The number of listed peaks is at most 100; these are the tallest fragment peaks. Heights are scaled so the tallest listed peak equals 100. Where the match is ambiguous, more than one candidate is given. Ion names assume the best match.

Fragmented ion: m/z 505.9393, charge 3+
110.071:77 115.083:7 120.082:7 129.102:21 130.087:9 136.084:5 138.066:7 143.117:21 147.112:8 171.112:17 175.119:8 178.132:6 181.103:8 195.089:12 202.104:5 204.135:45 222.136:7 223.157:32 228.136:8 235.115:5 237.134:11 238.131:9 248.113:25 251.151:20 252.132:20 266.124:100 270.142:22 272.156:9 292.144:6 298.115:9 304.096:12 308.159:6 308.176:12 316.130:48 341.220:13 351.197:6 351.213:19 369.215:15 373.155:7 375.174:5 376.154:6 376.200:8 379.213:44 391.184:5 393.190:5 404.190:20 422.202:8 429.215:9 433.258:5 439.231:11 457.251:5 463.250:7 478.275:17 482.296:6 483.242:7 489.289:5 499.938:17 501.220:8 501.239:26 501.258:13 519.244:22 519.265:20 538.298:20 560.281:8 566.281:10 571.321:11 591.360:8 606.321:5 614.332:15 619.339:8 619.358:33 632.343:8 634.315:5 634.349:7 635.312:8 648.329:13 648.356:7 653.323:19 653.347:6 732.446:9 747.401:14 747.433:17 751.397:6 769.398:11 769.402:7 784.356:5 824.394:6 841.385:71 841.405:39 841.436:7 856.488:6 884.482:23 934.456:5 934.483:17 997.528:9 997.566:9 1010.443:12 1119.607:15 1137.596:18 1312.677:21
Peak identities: 147.11 y1 +K, 204.14 y2 +G, 422.20 y3 +W[+31.9898], 519.27 y4 +P, 632.34 y5 +I, 769.40 y6 +H, 1137.60 y10, 463.25 y12+++ +HI, 266.12 b3 +AGH, 379.21 b4 +I, 648.36 b7 +PTA, 747.40 b8 +V, 884.48 b9 +H, 997.57 b10 +I, 1312.68 b12 +PW[+31.9898], 129.10 y1-H2O, 130.09 y1-NH3, 404.19 y3-H2O, 501.24 y4-H2O, 308.16 y5-NH3++, 1119.61 y10-H2O, 560.28 y10-H2O++, 248.11 b3-H2O, 181.10 b4-H2O++, 238.13 a3, 351.21 a4, 856.49 a9, 499.94 parent-H2O+++, 252.13 int. PTA-H2O, 270.14 int. PTA, 272.16 int. TAV, 308.18 int. GHI, 369.22 int. PTAV, 373.16 int. PW[+31.9898]G, 429.22 int. IPW[+31.9898], 619.36 int. PTAVHI, 110.07 imm(H)
Suggested sequence: AGHIPTAVHIPW[+31.9898]GK
Confidence in the match: 90%
Precursor error: -2.2 ppm
Share of listed intensity explained: 50%
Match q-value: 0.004

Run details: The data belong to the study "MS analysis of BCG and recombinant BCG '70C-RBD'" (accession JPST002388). Experimental condition: organism: Mycobacterium bovis BCG; medium: Sauton medium; extract: SDS-PAGE gel band, in-gel trypsin digest. The peptides come from proteins digested with trypsin. Instrument used: TripleTOF 5600.